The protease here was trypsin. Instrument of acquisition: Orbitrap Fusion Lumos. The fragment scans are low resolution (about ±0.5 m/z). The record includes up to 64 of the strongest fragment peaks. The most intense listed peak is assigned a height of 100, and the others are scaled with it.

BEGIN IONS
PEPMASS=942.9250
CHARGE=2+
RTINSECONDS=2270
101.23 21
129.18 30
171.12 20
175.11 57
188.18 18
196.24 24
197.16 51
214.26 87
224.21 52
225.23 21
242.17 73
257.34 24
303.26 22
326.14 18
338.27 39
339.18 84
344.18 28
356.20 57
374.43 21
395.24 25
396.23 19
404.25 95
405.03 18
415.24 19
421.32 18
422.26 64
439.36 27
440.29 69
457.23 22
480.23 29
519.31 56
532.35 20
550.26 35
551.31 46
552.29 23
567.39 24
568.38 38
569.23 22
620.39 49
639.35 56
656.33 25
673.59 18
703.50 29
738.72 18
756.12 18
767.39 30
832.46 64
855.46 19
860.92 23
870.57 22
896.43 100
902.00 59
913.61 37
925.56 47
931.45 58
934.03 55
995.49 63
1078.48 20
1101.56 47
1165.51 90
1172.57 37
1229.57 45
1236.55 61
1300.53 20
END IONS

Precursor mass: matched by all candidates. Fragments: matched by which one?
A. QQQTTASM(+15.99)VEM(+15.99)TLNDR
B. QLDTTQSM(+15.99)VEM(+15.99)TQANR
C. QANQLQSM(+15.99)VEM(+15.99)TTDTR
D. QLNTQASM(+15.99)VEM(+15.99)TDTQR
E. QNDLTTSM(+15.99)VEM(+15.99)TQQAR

QLNTQASM(+15.99)VEM(+15.99)TDTQR, listed as D.

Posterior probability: 99%
Fragment ions:
175.11 y1
303.26 y2
404.25 y3
519.31 y4
620.39 y5
767.39 y6
896.43 y7
995.49 y8
1229.57 y10
1300.53 y11
242.17 b2
356.20 b3
457.23 b4
656.33 b6
224.21 b2-H2O
338.27 b3-H2O
339.18 b3-NH3
439.36 b4-H2O
440.29 b4-NH3
567.39 b5-H2O
568.38 b5-NH3
639.35 b6-NH3
1101.56 b10-NH3
101.23 a1
214.26 a2
934.03 p-H2O(2+)